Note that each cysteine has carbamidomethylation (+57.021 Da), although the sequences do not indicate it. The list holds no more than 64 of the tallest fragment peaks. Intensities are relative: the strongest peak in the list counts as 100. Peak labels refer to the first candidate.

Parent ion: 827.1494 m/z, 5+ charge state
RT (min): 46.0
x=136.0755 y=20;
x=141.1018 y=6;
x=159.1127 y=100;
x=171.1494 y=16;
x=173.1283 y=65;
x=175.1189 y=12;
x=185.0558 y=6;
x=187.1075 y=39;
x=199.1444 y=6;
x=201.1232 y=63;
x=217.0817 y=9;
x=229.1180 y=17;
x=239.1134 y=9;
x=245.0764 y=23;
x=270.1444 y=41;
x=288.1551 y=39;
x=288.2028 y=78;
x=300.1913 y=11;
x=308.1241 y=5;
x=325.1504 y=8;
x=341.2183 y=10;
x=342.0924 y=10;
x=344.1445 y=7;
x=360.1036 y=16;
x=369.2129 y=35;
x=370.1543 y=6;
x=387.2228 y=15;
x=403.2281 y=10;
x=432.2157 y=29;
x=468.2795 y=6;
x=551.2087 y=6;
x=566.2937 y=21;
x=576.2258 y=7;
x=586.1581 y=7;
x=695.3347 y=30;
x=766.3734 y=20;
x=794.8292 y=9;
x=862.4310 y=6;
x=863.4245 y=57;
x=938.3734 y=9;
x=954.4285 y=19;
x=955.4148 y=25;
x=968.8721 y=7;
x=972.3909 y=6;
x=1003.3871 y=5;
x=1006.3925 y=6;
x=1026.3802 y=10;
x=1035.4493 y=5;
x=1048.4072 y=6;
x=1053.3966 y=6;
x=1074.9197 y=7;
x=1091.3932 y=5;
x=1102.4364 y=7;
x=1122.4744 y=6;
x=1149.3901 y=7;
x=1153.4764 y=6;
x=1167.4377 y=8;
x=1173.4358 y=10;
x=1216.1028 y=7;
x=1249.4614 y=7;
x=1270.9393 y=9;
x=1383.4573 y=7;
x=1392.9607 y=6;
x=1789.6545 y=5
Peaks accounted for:
  136.0755 imm(Y)
  159.1127 a2+
  171.1494 internal VV-CO
  173.1283 internal VT-CO
  175.1189 y1+
  187.1075 b2+
  199.1444 internal VV
  201.1232 internal VT
  217.0817 internal ED-CO
  229.1180 internal VE
  245.0764 internal ED
  270.1444 b3-H2O+
  288.1551 b3+
  288.2028 y2+
  300.1913 internal VTV
  342.0924 internal EDD-H2O
  344.1445 internal VED
  360.1036 internal EDD
  369.2129 b4-H2O+
  387.2228 b4+
  403.2281 y3+
  432.2157 y7++
  468.2795 b5-H2O+
  566.2937 y4+
  576.2258 internal PAEYN(deam)
  695.3347 y5+
  766.3734 y6+
  863.4245 y7+
Peptide matches: {"SVTVVEDDEDEDGDDLLHHHHGSHCSSSGDPAEYN(deam)LR": 0.90}
PTMs: deamidation on N35
Precursor mass error: +1.2 ppm
Explained intensity: 74%
Bond coverage: 10 of 36
Protein match: Prelamin-A/C (LMNA, P02545)
Species: Homo sapiens
Residues the ladder does not order: S1-V2, V5-D30

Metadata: Organism(s): Homo sapiens. Sample conditions: clinical group: histologically normal; time: adult; material: ovary; extract: basic reversed-phase peptide fractionation; method: basic reversed-phase fractionation, LTQ Orbitrap Elite; fraction: 17. Digestion: trypsin. The technique used to fragment the peptides was HCD.